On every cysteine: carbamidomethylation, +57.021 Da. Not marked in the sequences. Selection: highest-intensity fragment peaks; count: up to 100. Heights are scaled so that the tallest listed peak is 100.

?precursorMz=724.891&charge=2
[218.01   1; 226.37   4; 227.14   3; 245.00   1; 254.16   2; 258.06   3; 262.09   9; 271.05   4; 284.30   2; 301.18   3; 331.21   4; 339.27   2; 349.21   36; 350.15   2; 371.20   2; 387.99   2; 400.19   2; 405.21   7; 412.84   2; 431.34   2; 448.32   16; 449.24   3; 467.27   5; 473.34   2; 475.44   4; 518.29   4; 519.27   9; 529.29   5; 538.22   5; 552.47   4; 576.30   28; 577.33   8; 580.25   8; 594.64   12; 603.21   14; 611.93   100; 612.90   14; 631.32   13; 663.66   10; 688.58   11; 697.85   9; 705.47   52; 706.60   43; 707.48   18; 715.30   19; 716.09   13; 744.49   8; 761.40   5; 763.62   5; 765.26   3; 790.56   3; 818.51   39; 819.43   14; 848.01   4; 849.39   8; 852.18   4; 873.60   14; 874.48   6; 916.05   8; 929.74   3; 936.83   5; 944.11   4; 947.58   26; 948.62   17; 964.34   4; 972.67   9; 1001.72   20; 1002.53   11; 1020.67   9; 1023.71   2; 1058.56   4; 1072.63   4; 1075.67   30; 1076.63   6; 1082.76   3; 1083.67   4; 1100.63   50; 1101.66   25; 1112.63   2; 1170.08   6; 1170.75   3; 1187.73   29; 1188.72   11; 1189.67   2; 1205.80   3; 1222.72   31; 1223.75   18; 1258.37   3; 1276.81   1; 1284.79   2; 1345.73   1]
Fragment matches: y3-H2O at 331.21 | y3 at 349.21 | y3 iso1 at 350.15 | y4-NH3 at 431.34 | y4 at 448.32 | y4 iso1 at 449.24 | y5 at 576.30 | y5 iso1 at 577.33 | y10(2+) at 611.93 | b5 at 631.32 | y6 at 705.47 | b6 at 744.49 | y7 at 818.51 | y7 iso1 at 819.43 | b7 at 873.60 | b7 iso1 at 874.48 | y8 at 947.58 | y8 iso1 at 948.62 | b8 at 1001.72 | b8 iso1 at 1002.53 | y9-NH3 at 1058.56 | y9 at 1075.67 | y9 iso1 at 1076.63 | b9-H2O at 1082.76 | b9-NH3 at 1083.67 | b9 at 1100.63 | b9 iso1 at 1101.66 | b10-NH3 at 1170.75 | b10 at 1187.73 | b10 iso1 at 1188.72 | y10 at 1222.72 | y10 iso1 at 1223.75
What it could be:
* LIFQELEQVSSR (secure)
PTMs: none

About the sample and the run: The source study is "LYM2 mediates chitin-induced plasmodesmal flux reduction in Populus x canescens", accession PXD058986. The sample was sourced from Populus tremula x Populus alba. The study asks whether poplar LYM2 paralogs and PcLYM2-2 splice variants are made as proteins and bind chitin. Leaf protein extracts of soil-grown grey poplar were enriched on chitin magnetic beads, and the pull-downs were separated by SDS-PAGE, digested in-gel and analysed by LC-MS/MS; there is no control group. Recorded for this sample: strain: INRA 717-1B4; material: leaf; extract: chitin bead affinity pull-down, SDS-PAGE gel slice in-gel tryptic digest. The peptides come from proteins digested with trypsin. Spectra were acquired on LTQ Orbitrap Velos. Fragment tolerance: 0.5 m/z.